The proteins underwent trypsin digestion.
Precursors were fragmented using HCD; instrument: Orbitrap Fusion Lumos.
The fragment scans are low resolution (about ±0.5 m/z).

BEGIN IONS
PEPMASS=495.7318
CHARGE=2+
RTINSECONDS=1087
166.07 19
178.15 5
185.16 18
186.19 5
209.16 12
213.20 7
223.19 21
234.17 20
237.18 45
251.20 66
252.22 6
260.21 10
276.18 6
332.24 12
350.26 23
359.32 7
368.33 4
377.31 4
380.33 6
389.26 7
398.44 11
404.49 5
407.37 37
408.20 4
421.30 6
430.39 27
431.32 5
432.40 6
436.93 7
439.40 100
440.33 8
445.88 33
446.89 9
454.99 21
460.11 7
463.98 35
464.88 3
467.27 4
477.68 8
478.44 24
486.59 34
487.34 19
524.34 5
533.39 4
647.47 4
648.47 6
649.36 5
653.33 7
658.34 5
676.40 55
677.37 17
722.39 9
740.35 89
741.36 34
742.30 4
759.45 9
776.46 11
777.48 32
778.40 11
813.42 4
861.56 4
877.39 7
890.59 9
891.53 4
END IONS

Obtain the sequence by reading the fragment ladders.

Charge 2+ and m/z 495.7318 put the neutral mass of the precursor at 989.449 Da.

y ions read from the C-terminal end; the starting point is water plus a proton (19.018):
y2 276.18: +257.16 = a gap (could be A + W, or C(+57.02) + P, or E + K/Q, or R + T, in either order)
y3 377.31: +101.13 = T
y4 524.34: +147.03 = a gap consistent with F, or M(+15.99)
y5 653.33: +128.99 = E
y6 740.35: +87.02 = S
y7 877.39: +137.04 = H
Beyond the last y ion, up to the whole peptide (MH+): 113.07 = L/I

Starting from a proton (1.007), the b series reads from the N-terminus:
b2 251.20: +250.19 = a gap (could be H + L/I, or S + Y, in either order)
b4 467.27: +216.07 = a gap (could be D + T, or E + S, in either order)

Combined: LHSE[gap 147.03]T[gap 257.16]. These steps give only the mass of each gap. Each L may be isoleucine.

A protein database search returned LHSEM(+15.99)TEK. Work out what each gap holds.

147.03: M(+15.99), 147.035 by calculation
257.16: EK, 257.138 by calculation
Its calculated mass is 989.449 Da, and the precursor gives 989.449.

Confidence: very high
Assignments:
  439.40 y7(2+)
  740.35 y6
  251.20 b2
  486.59 parent-H2O(2+)
  741.36 y6 isotope
  430.39 y7-H2O(2+)
  223.19 a2
  234.17 b4(2+) or b2-NH3
  722.39 y6-H2O
  359.32 y3-H2O
  653.33 y5
  877.39 y7
  276.18 y2
  524.34 y4
  377.31 y3
  467.27 b4